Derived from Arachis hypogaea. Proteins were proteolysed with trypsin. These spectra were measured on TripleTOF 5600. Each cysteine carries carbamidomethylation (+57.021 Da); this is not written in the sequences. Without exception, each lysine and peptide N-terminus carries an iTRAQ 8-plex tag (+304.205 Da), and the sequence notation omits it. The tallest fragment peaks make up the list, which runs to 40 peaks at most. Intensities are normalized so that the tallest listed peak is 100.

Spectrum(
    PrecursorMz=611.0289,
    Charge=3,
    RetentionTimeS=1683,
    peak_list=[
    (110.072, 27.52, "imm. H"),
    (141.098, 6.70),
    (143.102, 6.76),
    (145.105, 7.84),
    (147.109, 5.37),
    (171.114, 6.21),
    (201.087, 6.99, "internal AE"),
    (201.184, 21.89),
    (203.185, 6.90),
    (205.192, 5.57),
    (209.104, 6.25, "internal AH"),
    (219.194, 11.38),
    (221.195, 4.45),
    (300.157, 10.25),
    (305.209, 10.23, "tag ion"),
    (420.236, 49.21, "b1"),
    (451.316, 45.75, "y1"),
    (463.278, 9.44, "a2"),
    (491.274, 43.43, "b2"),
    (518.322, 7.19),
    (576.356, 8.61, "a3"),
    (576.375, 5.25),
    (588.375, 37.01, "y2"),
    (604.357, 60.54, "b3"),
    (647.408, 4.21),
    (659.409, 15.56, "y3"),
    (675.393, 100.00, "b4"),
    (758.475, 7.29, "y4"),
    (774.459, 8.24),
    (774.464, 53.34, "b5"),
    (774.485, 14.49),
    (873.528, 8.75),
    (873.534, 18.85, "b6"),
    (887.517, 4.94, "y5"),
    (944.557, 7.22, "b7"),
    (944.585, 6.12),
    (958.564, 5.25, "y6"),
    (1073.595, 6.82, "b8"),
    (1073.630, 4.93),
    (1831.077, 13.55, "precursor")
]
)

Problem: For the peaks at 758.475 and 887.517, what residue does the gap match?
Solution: A gap of 129.042 fits glutamate (E), residue mass 129.043.

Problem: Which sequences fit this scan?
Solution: DALAVVAEVAHK
Confidence in the match: 99%

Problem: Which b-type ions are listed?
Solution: b1, b2, b3, b4, b5, b6, b7 and b8.

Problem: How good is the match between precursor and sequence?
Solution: Against the calculated m/z of 611.0348, the error is -9.6 ppm.

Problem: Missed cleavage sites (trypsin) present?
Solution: None were missed.

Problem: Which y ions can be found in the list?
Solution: y1, y2, y3, y4, y5 and y6.